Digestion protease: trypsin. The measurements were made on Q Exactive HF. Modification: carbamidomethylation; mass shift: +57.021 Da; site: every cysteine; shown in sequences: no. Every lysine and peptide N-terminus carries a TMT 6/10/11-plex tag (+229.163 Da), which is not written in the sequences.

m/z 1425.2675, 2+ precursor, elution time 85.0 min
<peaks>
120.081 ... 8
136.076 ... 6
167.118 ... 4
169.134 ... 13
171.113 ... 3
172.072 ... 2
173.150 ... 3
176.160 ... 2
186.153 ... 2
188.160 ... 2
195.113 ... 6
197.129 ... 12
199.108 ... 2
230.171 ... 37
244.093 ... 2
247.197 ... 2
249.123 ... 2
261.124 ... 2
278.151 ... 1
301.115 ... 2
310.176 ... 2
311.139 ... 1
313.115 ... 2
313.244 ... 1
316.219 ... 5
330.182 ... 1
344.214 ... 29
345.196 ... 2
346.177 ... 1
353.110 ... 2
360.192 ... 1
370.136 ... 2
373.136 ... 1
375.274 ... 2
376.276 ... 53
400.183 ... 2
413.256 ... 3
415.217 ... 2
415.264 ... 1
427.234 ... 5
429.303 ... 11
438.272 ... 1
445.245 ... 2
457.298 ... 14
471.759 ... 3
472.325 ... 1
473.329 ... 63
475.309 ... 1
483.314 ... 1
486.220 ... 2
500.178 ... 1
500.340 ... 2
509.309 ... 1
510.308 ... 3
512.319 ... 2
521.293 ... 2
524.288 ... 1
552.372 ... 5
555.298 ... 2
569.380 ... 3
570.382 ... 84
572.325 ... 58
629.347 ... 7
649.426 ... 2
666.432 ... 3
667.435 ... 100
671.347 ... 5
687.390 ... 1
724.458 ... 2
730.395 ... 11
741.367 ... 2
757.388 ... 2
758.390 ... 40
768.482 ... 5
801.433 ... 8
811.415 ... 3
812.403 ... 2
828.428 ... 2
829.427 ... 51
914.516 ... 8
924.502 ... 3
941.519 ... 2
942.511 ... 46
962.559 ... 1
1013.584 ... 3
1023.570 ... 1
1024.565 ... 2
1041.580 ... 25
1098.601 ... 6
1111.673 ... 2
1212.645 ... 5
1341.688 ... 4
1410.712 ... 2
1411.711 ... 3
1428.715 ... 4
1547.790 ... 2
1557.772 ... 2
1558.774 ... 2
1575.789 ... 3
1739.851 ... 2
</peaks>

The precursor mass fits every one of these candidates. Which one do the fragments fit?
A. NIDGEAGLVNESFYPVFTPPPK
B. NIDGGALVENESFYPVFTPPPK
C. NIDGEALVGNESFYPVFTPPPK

The answer is C, NIDGEALVGNESFYPVFTPPPK.

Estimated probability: 0.99
Annotated peaks: imm. F = 120.081, imm. Y = 136.076, int. PP-CO = 167.118, int. PV-CO = 169.134, int. TP-CO = 171.113, int. GN = 172.072, int. PP = 195.113, int. PV = 197.129, int. TP = 199.108, cleaved tag = 230.171, int. NE = 244.093, int. FT = 249.123, int. YP = 261.124, int. GNE = 301.115, int. FY = 311.139, a1 = 316.219, b1 = 344.214, int. FTP = 346.177, int. YPV = 360.192, int. DGEA = 373.136, y1 = 376.276, int. VGNE = 400.183, a2 = 429.303, int. PVFT = 445.245, b2 = 457.298, y2 = 473.329, y3-H2O = 552.372, b3-NH3 = 555.298, y3 = 570.382, b3 = 572.325, b4 = 629.347, y4-H2O = 649.426, y4 = 667.435, a5 = 730.395, b5-NH3 = 741.367, b5 = 758.390, y5 = 768.482, a6 = 801.433, b6-H2O = 811.415, b6-NH3 = 812.403, b6 = 829.427, a7 = 914.516, b7-H2O = 924.502, b7 = 942.511, a8 = 1013.584, b8-H2O = 1023.570, b8 = 1041.580, b9 = 1098.601, y8 = 1111.673, b10 = 1212.645, b11 = 1341.688, b12-H2O = 1410.712, b12-H2O M+1 = 1411.711, b12 = 1428.715, a13 = 1547.790, b13-H2O = 1557.772, b13-NH3 = 1558.774, b13 = 1575.789